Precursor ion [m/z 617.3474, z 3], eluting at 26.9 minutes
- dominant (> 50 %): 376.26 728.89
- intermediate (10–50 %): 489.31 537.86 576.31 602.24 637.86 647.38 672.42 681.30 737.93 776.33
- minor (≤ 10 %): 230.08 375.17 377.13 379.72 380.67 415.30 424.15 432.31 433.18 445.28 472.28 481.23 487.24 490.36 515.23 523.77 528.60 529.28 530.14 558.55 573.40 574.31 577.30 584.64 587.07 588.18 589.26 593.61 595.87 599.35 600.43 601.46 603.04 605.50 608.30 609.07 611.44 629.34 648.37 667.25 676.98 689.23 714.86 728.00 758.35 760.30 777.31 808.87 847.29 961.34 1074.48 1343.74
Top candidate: [+229.1629]-VASSDASNIEASIK[+229.1629]
Reliability: confident
Modifications: a TMT 6/10/11-plex tag on the N-terminus and a TMT 6/10/11-plex tag on K14
Chemical formula: C73[13C]8H138N18[15N]2O28
Theoretical neutral mass: 1849.0199 Da
Intensity explained: 80%
Observed mass: 1849.020 Da
Assignments:
y1 376.26
y2 489.31
y3 576.31
y4 647.38
y5 776.33
b6 760.30
b6^2 380.67
b8 961.34
b8^2 481.23
b9 1074.48
b9^2 537.86
b10^2 602.24
b11^2 637.86
b12^2 681.30
b13^2 737.93
y5-H2O 758.35
b12-H2O^2 672.42
b13-H2O^2 728.89
y1+i 377.13
y2+i 490.36
y3+i 577.30
y4+i 648.37
y5+i 777.31

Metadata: The sample is from Mus musculus. The sample: material: liver; strain: Collaborative Cross inbred strains (mixed); mixed: 10 Collaborative Cross mice of both sexes plus pooled reference channel. Protease used: trypsin. Instrument = Orbitrap Fusion Lumos; fragmentation = CID. The fragment scans are low resolution (about ±0.5 m/z).